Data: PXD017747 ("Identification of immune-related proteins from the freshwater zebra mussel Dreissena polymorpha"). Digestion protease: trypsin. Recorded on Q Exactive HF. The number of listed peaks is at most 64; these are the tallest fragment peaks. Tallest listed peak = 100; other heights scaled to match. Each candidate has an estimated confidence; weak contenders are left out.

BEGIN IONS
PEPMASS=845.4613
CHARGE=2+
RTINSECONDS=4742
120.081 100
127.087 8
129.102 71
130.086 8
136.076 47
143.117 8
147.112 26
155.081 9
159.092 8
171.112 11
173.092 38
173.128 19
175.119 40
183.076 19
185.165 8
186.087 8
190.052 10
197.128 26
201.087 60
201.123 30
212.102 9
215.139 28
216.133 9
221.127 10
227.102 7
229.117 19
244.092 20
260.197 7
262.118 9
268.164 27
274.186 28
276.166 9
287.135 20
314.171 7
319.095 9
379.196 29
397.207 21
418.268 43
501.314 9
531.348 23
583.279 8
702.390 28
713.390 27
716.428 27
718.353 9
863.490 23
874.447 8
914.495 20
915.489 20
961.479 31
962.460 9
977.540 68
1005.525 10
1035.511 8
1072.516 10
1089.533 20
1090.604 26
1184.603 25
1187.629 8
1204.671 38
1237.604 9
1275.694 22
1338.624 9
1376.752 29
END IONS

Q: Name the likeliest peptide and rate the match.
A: EAITANINFNAITGLK, confident

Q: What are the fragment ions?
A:
mz,ion
120.081,imm(F)
129.102,y1-18
130.086,y1-17
143.117,internal GL-28
147.112,y1
171.112,internal GL
173.092,a2
183.076,b2-18
186.087,internal AN
197.128,internal IT-18
201.087,b2
215.139,internal IT
260.197,y2
262.118,internal NF
287.135,internal TAN
314.171,b3
397.207,b4-18
418.268,y4
531.348,y5
713.390,b7
716.428,y7
863.490,y8
977.540,y9
1187.629,y11-17
1204.671,y11
1275.694,y12
1376.752,y13
Looks chimeric with: GAQDYGLSKEFTFQSGDLWEVR (3+, m/z 845.07): y1 175.119, y2 274.186, y5 702.390, y7 874.447, y8 961.479, y9 1089.533